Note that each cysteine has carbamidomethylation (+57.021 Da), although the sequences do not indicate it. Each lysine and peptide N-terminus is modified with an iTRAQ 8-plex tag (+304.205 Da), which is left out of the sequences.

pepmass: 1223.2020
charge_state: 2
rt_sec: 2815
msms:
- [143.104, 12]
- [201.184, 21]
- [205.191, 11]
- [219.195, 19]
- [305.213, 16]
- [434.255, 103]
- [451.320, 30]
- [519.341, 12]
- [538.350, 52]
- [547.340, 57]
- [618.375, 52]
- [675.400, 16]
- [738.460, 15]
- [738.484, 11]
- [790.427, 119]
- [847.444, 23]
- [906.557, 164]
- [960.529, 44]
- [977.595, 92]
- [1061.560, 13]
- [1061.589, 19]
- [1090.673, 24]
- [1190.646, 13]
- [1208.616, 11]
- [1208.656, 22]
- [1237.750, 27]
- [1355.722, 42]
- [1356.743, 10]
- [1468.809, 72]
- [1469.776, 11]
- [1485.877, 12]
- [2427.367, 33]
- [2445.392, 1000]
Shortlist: {"EIAGDGLTFFIAPASISK": 0.99}
Modifications: only the fixed ones | Mass error: +4.8 ppm | Matched intensity: 93% | From protein: Agglutinin (Ahy_B09g099017, A0A444XSM6) | Protein's organism: Arachis hypogaea
Matched peaks: whole tag = 305.213; b_1 = 434.255; y_1 = 451.320; a_2 = 519.341; y_2 = 538.350; b_2 = 547.340; b_3 = 618.375; b_4 = 675.400; y_4 = 738.460; b_5 = 790.427; b_6 = 847.444; y_6 = 906.557; b_7 = 960.529; y_7 = 977.595; b_8 = 1061.589; y_8 = 1090.673; b_9-H2O = 1190.646; b_9 = 1208.656; y_9 = 1237.750; b_10 = 1355.722; b_11 = 1468.809; y_11 = 1485.877; p = 2445.392

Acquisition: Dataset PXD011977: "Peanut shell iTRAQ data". Species sampled: Arachis hypogaea. Experimental condition: run type: fraction series; material: shell; extract: high-pH reversed-phase peptide fraction; itraq channels: mixed treatment conditions. Proteolysis was carried out with trypsin. The instrument was TripleTOF 5600.